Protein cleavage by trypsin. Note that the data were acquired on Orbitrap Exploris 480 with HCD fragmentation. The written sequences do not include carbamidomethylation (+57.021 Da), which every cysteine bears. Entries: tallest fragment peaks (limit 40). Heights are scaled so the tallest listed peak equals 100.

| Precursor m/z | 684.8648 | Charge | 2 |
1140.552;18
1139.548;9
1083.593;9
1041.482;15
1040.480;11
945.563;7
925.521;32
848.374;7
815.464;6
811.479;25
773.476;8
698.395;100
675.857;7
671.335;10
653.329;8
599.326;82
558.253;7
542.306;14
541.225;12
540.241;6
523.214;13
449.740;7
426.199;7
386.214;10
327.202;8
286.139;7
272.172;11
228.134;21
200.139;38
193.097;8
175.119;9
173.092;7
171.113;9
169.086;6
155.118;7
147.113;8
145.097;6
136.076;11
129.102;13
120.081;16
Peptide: LGDGTNIVGGVNPR
Confidence in the match: almost certain
Other candidates: none found
Mods: none
Theoretical neutral mass: 1367.7157 Da
Precursor mass error: -0.5 ppm
Share of listed intensity explained: 70%
Bonds covered: 10 of 13
From protein: Succinate--CoA ligase [ADP-forming] subunit alpha (sucD, A0A2A2UDH6)
Residues: 29-42
Neutral mass: 1367.715 Da
Stretches of unproven order: L1-G2, G4-T5, G10-V11
Peak assignments:
- b2, 171.113
- y1, 175.119
- int(NI-CO), 200.139
- int(NI), 228.134
- y2, 272.172
- b3, 286.139
- int(NIV), 327.202
- y3, 386.214
- b5-H2O, 426.199
- b6-H2O, 540.241
- b6-NH3, 541.225
- y5, 542.306
- b6, 558.253
- y6, 599.326
- b7-H2O, 653.329
- b7, 671.335
- parent-H2O++, 675.857
- y7, 698.395
- y8, 811.479
- y9, 925.521
- y11, 1083.593